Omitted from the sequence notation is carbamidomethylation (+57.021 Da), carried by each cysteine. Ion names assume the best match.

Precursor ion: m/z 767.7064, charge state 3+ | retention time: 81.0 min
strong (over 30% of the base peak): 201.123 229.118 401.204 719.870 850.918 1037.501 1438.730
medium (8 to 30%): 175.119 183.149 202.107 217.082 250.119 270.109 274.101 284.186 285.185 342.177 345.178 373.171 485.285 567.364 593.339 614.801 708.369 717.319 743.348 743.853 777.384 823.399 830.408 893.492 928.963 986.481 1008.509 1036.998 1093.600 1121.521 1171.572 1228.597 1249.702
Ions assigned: y1 (175.119) | y5 (593.339) | y6 (708.369) | y7 (823.399) | y9 (1008.509) | y10 (1171.572) | y11 (1228.597) | y11^2 (614.801) | y13 (1438.730) | y13^2 (719.870) | y14^2 (777.384) | y15^2 (850.918) | y17^2 (928.963) | y18^2 (986.481) | y19^2 (1036.998) | b2 (229.118) | a2 (201.123) | TD internal (217.082) | TDG internal (274.101) | TDGV internal (373.171) | y19^2+i (1037.501)
Putative peptide: VETDGVFDPLGYGKDDASLFR (very strong, 99%)
Molecular formula: C103H153N25O35; Monoisotopic mass: 2300.0961 Da; Explained intensity: 64%; Protein's organism: Ectocarpus siliculosus; Observed mass: 2300.097 Da; Order not shown by the fragments: V1-E2, G5-V6, P9-L10, G13-K14, A17-F20

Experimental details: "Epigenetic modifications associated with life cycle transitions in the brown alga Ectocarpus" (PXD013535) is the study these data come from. Organism: Ectocarpus siliculosus. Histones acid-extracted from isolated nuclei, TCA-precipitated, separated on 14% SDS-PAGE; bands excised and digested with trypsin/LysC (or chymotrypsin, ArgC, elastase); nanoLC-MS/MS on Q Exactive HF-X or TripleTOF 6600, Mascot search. Recorded for this sample: strain: Ec32; material: histones from isolated nuclei; extract: acid-extracted histones, SDS-PAGE gel band, protease digest. Proteins were subjected to digestion with trypsin. Instrument: Q Exactive HF-X; fragmentation: HCD.